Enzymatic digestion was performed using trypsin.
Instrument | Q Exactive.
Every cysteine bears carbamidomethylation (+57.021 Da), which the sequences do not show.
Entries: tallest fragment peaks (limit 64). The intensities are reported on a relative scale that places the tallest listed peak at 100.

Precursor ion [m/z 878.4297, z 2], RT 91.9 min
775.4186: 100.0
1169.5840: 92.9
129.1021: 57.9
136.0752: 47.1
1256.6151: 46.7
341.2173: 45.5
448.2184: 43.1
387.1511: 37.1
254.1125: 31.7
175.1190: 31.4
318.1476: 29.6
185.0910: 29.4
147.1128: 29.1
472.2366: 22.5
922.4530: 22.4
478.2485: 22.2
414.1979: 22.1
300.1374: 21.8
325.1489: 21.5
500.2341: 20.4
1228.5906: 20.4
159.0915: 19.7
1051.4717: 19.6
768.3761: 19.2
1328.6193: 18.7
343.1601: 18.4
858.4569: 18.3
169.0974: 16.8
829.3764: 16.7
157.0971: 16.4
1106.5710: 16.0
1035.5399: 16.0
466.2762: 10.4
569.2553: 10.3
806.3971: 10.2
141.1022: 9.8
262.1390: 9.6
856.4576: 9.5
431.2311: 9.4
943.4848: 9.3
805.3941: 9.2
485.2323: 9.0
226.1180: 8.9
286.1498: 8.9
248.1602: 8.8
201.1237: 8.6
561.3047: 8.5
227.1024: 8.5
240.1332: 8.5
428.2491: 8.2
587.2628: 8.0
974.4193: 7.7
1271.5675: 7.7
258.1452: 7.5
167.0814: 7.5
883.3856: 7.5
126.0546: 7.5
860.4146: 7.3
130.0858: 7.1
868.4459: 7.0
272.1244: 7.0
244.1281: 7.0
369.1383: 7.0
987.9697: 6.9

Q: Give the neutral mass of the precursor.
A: The expression (m/z − 1.00728) × 2 evaluates to 1754.845 Da.

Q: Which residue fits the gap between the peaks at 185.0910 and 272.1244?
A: The match is serine (S): gap 87.0334, residue mass 87.0320.

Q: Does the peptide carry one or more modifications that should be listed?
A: Modifications to report: none.

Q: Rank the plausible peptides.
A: SPSDLSPESPMLSSPPK, firm, 99%

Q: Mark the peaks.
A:
129.1021  y1-H2O
130.0858  y1-NH3
147.1128  y1
157.0971  a2
167.0814  b2-H2O
185.0910  b2
244.1281  a3
254.1125  b3-H2O
272.1244  b3
341.2173  y3
369.1383  b4-H2O
387.1511  b4
428.2491  y4
472.2366  a5
500.2341  b5
569.2553  b6-H2O
587.2628  b6
856.4576  y8
943.4848  y9
1169.5840  y11
1256.6151  y12
1328.6193  b13

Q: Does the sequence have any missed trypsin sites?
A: Missed sites: 0.